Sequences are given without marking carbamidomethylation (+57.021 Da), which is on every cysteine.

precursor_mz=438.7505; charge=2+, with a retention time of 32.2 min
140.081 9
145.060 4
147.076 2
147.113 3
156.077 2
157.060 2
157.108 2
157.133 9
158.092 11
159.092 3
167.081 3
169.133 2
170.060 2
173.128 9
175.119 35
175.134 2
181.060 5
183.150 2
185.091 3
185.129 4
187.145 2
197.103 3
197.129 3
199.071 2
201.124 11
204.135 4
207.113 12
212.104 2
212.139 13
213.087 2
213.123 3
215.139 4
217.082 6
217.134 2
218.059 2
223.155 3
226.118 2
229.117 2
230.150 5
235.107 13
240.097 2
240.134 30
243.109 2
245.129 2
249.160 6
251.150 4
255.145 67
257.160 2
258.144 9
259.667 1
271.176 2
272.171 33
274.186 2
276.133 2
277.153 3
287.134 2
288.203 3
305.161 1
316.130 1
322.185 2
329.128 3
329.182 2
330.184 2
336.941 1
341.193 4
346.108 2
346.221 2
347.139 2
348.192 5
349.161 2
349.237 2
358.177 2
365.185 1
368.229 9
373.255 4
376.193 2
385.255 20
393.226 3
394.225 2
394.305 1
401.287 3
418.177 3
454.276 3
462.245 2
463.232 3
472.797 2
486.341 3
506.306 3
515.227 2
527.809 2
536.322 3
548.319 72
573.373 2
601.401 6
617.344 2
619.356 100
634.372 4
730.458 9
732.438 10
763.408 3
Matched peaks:
ion	m/z
b2	145.060
y1-H2O	157.108
int(LA-CO)	157.133
y1-NH3	158.092
int(SL-CO)	173.128
y1	175.119
int(LA)	185.129
int(SL)	201.124
int(AY-CO)	207.113
a3	230.150
int(AY)	235.107
b3-H2O	240.134
int(YL-CO)	249.160
y2-NH3	255.145
b3	258.144
y2	272.171
int(YL)	277.153
b4	329.182
int(LAY)	348.192
y3-NH3	368.229
y3	385.255
y4	548.319
y5	619.356
y6	732.438
First choice: GSLAYLPR (confidence 0.99)
Mods: none
Share of listed intensity explained: 69%
Backbone bonds with an ion: 6 of 7
Protein match: Large ribosomal subunit protein uL3 (MMYC01_200726, A0A175WGT8)
Protein's organism: Madurella mycetomatis
Order not shown by the fragments: G1-S2

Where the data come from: The sample originates from Madurella mycetomatis. Sample conditions: strain: MM55; material: mycelia; treatment: iron limitation; time: 7 days; medium: iron-deplete yeast nitrogen base with glucose and glutamine, pH 6.5; extract: SDS lysate, FASP tryptic digest. The peptides come from proteins digested with trypsin. MS/MS on Q Exactive, fragmentation by HCD.